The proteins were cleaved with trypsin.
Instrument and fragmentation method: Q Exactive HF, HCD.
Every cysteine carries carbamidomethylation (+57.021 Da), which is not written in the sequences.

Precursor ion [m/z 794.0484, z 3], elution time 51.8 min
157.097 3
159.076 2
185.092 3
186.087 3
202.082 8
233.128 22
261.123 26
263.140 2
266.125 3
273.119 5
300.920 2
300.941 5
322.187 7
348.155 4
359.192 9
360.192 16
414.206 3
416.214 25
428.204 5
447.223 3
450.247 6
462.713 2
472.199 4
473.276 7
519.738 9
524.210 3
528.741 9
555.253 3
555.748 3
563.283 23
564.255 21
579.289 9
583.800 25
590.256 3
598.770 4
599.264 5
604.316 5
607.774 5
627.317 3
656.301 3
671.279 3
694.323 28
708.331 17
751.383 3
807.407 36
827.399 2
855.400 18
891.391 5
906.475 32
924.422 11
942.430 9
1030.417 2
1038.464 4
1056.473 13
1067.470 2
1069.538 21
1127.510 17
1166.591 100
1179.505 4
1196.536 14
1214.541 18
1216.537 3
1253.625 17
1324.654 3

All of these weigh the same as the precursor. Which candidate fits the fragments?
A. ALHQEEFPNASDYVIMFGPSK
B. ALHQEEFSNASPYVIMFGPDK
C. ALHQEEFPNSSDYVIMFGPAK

B, which is ALHQEEFSNASPYVIMFGPDK.

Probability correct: 0.99
Explained peaks: 157.097 is internal SP-CO, 159.076 is internal AS, 185.092 is internal SP, 186.087 is internal NA, 202.082 is internal SN, 233.128 is internal PY-CO, 261.123 is internal PY, 263.140 is internal YV, 266.125 is internal HQ, 273.119 is internal SNA, 322.187 is b3, 348.155 is internal SPY, 359.192 is y3, 360.192 is internal PYV, 416.214 is y4, 428.204 is b7 2+, 447.223 is internal SPYV, 450.247 is b4, 462.713 is b8-H2O 2+, 473.276 is internal PYVI, 519.738 is b9-H2O 2+, 524.210 is internal HQEE, 528.741 is b9 2+, 555.253 is b10-H2O 2+, 555.748 is b10-NH3 2+, 563.283 is y5, 564.255 is b10 2+, 579.289 is b5, 583.800 is y10 2+, 598.770 is b11-H2O 2+, 599.264 is b11-NH3 2+, 604.316 is internal PYVIM, 607.774 is b11 2+, 627.317 is y11 2+, 656.301 is b12 2+, 694.323 is y6, 708.331 is b6, 751.383 is internal PYVIMF, 807.407 is y7, 827.399 is a7, 855.400 is b7, 906.475 is y8, 924.422 is b8-H2O, 942.430 is b8, 1038.464 is b9-H2O, 1056.473 is b9, 1069.538 is y9, 1127.510 is b10, 1166.591 is y10, 1196.536 is b11-H2O, 1214.541 is b11, 1253.625 is y11, 1324.654 is y12